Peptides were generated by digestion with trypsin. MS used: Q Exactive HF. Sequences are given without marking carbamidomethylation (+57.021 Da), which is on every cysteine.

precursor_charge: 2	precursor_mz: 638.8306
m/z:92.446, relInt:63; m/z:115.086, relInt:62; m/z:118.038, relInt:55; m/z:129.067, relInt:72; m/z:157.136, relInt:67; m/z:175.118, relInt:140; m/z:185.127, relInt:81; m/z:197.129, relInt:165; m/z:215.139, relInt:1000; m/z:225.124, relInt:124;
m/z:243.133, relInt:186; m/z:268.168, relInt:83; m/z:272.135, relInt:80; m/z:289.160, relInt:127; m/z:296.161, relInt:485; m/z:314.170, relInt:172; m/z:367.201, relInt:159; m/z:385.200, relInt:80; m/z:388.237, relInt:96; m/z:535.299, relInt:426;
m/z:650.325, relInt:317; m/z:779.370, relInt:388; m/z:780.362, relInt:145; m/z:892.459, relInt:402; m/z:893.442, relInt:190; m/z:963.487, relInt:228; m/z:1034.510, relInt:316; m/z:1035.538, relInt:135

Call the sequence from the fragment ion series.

Precursor m/z = 638.8306, charge = 2+, neutral mass = 1275.647 Da.

Starting from water plus a proton (19.018), the y series reads from the C-terminus:
y1 175.118: +156.100 = R
y2 289.160: +114.042 = N
y3 388.237: +99.077 = V
y4 535.299: +147.062 = F
y5 650.325: +115.026 = D
y6 779.370: +129.045 = E
y7 892.459: +113.089 = L/I
y8 963.487: +71.028 = A
y9 1034.510: +71.023 = A
From the last y ion to the intact peptide (MH+): 242.14 = a gap, perhaps E + L/I, or K + N

b ions read from the N-terminal end; the starting point is a proton (1.007):
b2 243.133: +242.126 = a gap, perhaps E + L/I, or K + N
b3 314.170: +71.037 = A

So far the sequence reads {242.126}AALEDFVNR, with masses in place of the unread parts. L stands for leucine or isoleucine, which have the same mass.

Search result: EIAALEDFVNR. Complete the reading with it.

242.126 = EI (calculated 242.127)
Whole peptide: calculated 1275.646 Da, measured 1275.647.

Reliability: confident
Marked peaks: {"y1": 175.118, "int(IA)": 185.127, "a2": 215.139, "b2-H2O": 225.124, "b2": 243.133, "y2-NH3": 272.135, "y2": 289.160, "b3-H2O": 296.161, "b3": 314.170, "b4-H2O": 367.201, "y3": 388.237, "y4": 535.299, "y5": 650.325, "y6": 779.370, "y7": 892.459, "y8": 963.487, "y9": 1034.510}